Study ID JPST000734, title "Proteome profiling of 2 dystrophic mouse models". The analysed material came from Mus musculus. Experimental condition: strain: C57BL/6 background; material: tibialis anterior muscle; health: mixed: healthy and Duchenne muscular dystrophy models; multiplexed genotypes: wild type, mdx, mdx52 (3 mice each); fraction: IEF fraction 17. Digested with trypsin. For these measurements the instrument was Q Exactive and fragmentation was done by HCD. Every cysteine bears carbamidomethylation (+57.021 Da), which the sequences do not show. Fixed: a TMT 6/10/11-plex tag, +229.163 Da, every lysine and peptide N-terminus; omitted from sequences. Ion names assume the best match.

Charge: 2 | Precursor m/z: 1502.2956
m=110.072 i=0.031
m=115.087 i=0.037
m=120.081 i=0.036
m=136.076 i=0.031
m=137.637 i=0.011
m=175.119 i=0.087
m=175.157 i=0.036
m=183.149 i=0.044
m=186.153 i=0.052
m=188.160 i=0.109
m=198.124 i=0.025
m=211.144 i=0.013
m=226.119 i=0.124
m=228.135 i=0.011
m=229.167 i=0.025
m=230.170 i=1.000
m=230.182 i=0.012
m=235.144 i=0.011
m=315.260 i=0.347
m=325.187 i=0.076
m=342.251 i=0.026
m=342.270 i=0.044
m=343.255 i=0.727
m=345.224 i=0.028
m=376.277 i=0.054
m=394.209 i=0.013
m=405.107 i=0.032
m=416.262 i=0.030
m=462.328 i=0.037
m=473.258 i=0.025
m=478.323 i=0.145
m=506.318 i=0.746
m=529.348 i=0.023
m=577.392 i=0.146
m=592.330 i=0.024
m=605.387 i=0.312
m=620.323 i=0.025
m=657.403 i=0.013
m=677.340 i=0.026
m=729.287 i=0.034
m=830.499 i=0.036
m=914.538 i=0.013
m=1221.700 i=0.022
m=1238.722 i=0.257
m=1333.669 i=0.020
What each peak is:
175.119: y1 +R
345.224: y3 +GL
416.262: y4 +A
529.348: y5 +L
657.403: y6 +Q
914.538: y9 +SAV
1238.722: y12 +PLN
343.255: b1 +I
506.318: b2 +Y
605.387: b3 +V
830.499: b5 +PQ
1333.669: b9
1221.700: y12-17
315.260: a1
478.323: a2
577.392: a3
183.149: int(PL-28)
198.124: int(PQ-28)
211.144: int(PL)
226.119: int(PQ)
228.135: int(QV)
325.187: int(VPQ)
405.107: int(CED)
729.287: int(PQVCED)
120.081: immonium F
136.076: immonium Y
230.170: tag ion
Sequences that fit: {"IYVPQVCEDVFADPLNSAVQLAGLR": 0.99}
Theoretical neutral mass: 3002.5738 Da
Precursor mass error: +0.9 ppm
Backbone bonds with an ion: 12 of 24
Residues the ladder does not order: P4-Q5, V6-D9, V10-D13, P14-N16, S17-V19, G23-L24